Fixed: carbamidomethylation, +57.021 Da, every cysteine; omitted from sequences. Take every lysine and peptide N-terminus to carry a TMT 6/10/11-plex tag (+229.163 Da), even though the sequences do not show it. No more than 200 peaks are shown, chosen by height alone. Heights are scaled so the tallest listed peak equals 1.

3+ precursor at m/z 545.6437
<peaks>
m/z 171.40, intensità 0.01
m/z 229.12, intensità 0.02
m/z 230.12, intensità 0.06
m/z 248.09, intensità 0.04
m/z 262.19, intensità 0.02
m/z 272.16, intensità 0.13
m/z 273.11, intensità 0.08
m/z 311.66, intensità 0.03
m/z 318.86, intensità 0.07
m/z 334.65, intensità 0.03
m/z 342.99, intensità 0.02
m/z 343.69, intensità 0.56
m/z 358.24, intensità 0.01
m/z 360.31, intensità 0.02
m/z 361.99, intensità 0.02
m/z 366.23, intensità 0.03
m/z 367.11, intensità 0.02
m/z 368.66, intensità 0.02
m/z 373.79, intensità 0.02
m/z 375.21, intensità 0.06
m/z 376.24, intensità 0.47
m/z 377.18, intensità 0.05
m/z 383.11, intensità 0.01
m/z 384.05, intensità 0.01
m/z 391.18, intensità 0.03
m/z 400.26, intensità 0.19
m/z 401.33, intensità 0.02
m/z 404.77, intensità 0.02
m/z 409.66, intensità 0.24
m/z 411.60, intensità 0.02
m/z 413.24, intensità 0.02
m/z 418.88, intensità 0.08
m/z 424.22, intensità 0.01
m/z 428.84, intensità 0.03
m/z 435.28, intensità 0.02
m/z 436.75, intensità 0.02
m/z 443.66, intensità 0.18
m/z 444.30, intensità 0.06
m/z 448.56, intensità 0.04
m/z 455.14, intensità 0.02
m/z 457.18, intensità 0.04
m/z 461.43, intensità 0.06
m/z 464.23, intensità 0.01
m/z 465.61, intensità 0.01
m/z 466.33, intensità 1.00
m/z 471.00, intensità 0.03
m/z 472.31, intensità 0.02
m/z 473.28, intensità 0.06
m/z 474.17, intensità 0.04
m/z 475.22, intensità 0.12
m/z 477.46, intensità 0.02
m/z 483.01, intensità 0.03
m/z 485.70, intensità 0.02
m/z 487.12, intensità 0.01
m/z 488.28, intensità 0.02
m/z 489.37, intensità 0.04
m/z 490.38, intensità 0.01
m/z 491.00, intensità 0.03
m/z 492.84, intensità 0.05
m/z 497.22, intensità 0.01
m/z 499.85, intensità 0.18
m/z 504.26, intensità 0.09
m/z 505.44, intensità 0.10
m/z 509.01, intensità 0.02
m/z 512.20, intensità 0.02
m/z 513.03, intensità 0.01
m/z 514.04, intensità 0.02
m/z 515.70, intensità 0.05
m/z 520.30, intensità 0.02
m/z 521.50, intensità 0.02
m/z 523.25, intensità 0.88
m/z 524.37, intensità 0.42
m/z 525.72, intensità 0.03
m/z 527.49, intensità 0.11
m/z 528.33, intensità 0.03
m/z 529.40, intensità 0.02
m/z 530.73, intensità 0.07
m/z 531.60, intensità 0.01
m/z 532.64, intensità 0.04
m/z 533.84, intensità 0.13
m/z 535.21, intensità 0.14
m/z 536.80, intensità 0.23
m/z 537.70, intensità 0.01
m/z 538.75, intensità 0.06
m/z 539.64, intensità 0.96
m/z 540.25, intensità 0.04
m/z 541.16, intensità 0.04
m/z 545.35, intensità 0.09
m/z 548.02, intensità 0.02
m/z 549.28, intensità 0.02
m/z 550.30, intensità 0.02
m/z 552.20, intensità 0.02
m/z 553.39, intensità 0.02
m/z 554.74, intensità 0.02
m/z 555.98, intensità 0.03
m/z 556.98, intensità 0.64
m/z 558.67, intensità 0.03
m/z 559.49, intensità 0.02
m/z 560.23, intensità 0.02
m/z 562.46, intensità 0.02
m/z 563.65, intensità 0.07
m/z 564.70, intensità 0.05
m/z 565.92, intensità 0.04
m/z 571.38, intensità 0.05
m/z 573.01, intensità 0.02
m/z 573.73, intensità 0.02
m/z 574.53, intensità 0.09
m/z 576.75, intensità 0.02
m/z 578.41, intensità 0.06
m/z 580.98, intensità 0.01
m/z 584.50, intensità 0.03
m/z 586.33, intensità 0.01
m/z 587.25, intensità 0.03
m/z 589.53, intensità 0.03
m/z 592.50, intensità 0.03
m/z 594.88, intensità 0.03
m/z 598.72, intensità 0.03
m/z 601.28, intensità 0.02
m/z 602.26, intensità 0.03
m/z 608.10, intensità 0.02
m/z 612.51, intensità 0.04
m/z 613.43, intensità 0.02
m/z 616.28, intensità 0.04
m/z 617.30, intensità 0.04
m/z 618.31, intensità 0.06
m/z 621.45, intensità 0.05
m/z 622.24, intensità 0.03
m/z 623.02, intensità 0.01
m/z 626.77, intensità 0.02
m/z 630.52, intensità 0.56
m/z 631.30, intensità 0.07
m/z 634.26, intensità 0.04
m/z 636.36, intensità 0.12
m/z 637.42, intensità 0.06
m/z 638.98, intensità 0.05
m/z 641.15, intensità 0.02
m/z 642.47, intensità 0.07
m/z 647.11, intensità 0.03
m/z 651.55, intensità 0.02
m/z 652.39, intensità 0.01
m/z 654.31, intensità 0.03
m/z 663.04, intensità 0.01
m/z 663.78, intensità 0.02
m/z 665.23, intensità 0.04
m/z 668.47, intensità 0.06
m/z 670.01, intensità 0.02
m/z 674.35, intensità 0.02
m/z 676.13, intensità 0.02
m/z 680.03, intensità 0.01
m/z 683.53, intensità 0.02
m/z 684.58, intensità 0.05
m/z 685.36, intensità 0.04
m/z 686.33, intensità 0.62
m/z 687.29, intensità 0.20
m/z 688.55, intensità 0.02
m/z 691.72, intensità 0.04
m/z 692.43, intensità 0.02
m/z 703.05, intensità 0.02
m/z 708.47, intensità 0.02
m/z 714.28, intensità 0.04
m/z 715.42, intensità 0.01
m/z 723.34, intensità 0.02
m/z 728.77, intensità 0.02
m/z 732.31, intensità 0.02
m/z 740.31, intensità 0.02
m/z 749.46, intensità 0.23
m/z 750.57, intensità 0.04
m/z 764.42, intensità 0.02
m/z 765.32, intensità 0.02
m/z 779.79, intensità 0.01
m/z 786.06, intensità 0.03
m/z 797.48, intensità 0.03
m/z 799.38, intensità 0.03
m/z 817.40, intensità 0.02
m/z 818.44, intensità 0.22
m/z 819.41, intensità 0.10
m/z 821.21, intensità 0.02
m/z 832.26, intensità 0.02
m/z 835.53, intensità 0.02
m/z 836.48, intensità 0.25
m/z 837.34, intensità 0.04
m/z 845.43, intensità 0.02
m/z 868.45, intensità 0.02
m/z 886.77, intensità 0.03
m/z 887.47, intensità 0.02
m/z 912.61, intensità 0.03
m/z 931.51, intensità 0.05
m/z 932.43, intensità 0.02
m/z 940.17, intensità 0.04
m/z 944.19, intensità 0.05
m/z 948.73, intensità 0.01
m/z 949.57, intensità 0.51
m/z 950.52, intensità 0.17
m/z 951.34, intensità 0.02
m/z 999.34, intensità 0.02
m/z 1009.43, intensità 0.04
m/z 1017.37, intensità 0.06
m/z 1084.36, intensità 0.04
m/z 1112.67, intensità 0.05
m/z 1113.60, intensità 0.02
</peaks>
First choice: AFTSLSLYM[+15.9949]K (prob. 0.99)
Mods: oxidation on M9; Formula: C70[13C]8H125N13[15N]2O20S; Calculated mass: 1633.9155 Da; Error: -3.8 ppm; Explained intensity: 57%; Backbone bonds with an ion: 6 of 9; Protein: Laminin subunit alpha-4 (LAMA4, Q16363); Position in protein: 857-866
Identified fragments: 376.24 [y1] | 523.25 [y2] | 686.33 [y3] | 343.69 [y3++] | 799.38 [y4] | 400.26 [y4++] | 443.66 [y5++] | 636.36 [b4] | 749.46 [b5] | 836.48 [b6] | 949.57 [b7] | 475.22 [b7++] | 1112.67 [b8] | 556.98 [b8++] | 630.52 [b9++] | 818.44 [b6-H2O] | 409.66 [b6-H2O++] | 466.33 [b7-H2O++] | 539.64 [parent-H2O+++] | 377.18 [y1 M+1] | 637.42 [b4 M+1] | 687.29 [y3 M+1] | 750.57 [b5 M+1] | 819.41 [b6-H2O M+1] | 837.34 [b6 M+1] | 950.52 [b7 M+1] | 1113.60 [b8 M+1]

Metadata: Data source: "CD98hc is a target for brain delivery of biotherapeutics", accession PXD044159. The sample was obtained from Homo sapiens. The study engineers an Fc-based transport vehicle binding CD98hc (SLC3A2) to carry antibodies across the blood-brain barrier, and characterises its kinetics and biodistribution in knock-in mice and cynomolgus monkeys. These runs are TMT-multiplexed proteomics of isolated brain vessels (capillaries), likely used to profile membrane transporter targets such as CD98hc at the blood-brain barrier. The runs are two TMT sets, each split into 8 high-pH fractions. For digestion, trypsin was used. The instrument in this experiment was Orbitrap Fusion; ions were fragmented by CID. Expect fragment mass errors of up to 0.5 m/z.